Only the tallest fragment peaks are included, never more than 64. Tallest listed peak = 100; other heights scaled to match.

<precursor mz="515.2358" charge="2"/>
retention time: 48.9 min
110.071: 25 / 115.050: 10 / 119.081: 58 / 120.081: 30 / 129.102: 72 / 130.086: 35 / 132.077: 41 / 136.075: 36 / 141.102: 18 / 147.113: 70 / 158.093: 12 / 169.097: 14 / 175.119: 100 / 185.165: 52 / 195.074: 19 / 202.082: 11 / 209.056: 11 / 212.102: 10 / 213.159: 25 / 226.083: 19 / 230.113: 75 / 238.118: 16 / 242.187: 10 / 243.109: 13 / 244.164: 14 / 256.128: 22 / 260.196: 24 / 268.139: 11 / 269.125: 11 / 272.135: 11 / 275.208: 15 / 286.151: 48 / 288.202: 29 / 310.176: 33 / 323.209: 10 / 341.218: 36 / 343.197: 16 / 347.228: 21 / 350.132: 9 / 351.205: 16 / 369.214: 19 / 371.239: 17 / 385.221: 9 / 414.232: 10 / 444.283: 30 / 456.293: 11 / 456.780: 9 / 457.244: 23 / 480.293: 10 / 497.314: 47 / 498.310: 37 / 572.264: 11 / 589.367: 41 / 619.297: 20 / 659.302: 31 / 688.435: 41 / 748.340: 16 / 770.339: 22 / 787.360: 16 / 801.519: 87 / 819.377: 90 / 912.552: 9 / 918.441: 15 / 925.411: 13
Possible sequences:
- NQQSDFYK: 99%
Modifications: none
Calculated mass: 1028.4563 Da
Taxon: Mus musculus
Order taken from the database: N1-Q2, S4-D5
Marked peaks:
110.071: 25 <unassigned> / 115.050: 10 <unassigned> / 119.081: 58 <unassigned> / 120.081: 30 <F immonium> / 129.102: 72 <y_1-H2O> / 130.086: 35 <y_1-NH3> / 132.077: 41 <unassigned> / 136.075: 36 <Y immonium> / 141.102: 18 <unassigned> / 147.113: 70 <y_1> / 158.093: 12 <unassigned> / 169.097: 14 <unassigned> / 175.119: 100 <unassigned> / 185.165: 52 <unassigned> / 195.074: 19 <unassigned> / 202.082: 11 <unassigned> / 209.056: 11 <unassigned> / 212.102: 10 <unassigned> / 213.159: 25 <unassigned> / 226.083: 19 <b_2-NH3> / 230.113: 75 <unassigned> / 238.118: 16 <unassigned> / 242.187: 10 <unassigned> / 243.109: 13 <b_2> / 244.164: 14 <unassigned> / 256.128: 22 <unassigned> / 260.196: 24 <unassigned> / 268.139: 11 <unassigned> / 269.125: 11 <unassigned> / 272.135: 11 <unassigned> / 275.208: 15 <unassigned> / 286.151: 48 <unassigned> / 288.202: 29 <unassigned> / 310.176: 33 <y_2> / 323.209: 10 <unassigned> / 341.218: 36 <unassigned> / 343.197: 16 <unassigned> / 347.228: 21 <unassigned> / 350.132: 9 <unassigned> / 351.205: 16 <unassigned> / 369.214: 19 <unassigned> / 371.239: 17 <unassigned> / 385.221: 9 <unassigned> / 414.232: 10 <unassigned> / 444.283: 30 <unassigned> / 456.293: 11 <unassigned> / 456.780: 9 <unassigned> / 457.244: 23 <y_3> / 480.293: 10 <unassigned> / 497.314: 47 <unassigned> / 498.310: 37 <unassigned> / 572.264: 11 <unassigned> / 589.367: 41 <unassigned> / 619.297: 20 <unassigned> / 659.302: 31 <y_5> / 688.435: 41 <unassigned> / 748.340: 16 <unassigned> / 770.339: 22 <y_6-NH3> / 787.360: 16 <y_6> / 801.519: 87 <unassigned> / 819.377: 90 <unassigned> / 912.552: 9 <unassigned> / 918.441: 15 <unassigned> / 925.411: 13 <unassigned>

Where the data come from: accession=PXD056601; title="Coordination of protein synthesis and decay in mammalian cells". The sample comes from Mus musculus. FASP digestion (TCEP reduction, iodoacetamide alkylation, trypsin/LysC), C18 StageTip desalting; nanoLC on 50 cm C18 column, 150 min gradient, Orbitrap Exploris 480, data-dependent HCD acquisition, label-free quantification. Cleavage enzyme: trypsin. Data were collected with HCD fragmentation on Orbitrap Exploris 480.